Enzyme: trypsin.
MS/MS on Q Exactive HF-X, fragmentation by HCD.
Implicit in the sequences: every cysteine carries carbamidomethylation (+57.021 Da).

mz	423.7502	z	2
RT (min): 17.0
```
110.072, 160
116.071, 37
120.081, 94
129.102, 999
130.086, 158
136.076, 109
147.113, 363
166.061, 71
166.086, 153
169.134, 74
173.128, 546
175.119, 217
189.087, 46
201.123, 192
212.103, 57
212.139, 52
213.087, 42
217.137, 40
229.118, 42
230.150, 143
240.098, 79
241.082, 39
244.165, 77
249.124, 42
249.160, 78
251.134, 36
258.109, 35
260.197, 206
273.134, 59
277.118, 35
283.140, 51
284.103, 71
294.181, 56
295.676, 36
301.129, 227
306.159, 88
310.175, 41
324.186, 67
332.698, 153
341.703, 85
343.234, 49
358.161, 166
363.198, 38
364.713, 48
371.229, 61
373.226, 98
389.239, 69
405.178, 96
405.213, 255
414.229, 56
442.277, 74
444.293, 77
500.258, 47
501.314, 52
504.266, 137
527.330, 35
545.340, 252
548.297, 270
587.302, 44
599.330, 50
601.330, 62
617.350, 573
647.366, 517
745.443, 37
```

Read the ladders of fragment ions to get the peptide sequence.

Precursor m/z 423.7502 at 2+ works out to 845.486 Da neutral mass.

y ladder, starting at 19.018 for water plus a proton, read from the C-terminus:
y1 147.113: +128.095 = K
y2 260.197: +113.084 = L/I
y3 389.239: +129.042 = E
y4 504.266: +115.027 = D
y5 617.350: +113.084 = L/I
y6 745.443: +128.093 = K
The gap from the last y ion to the whole peptide (MH+) is 101.05, which corresponds to T

b series from the N-terminal end, starting value H+ (1.007):
b2 230.150: +229.143 = perhaps K + T (order unknown)
b3 343.234: +113.084 = L/I
b5 587.302: +244.068 = perhaps D + E (order unknown)
Final b -> MH+ less water: 241.18 = perhaps K + L/I (order unknown)

The peptide matched here is TKIDELK; its mass is calculated as 845.486 Da. Caveat: nothing in these steps tells L from I.

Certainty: 99%
Peak labels: y1-18 at 129.102, y1-17 at 130.086, y1 at 147.113, b2-18 at 212.139, b2 at 230.150, y2 at 260.197, b3 at 343.234, int. IDE at 358.161, y6-17^2+ at 364.713, y3-18 at 371.229, y6^2+ at 373.226, y3 at 389.239, y4 at 504.266, b5 at 587.302, y5 at 617.350, y6 at 745.443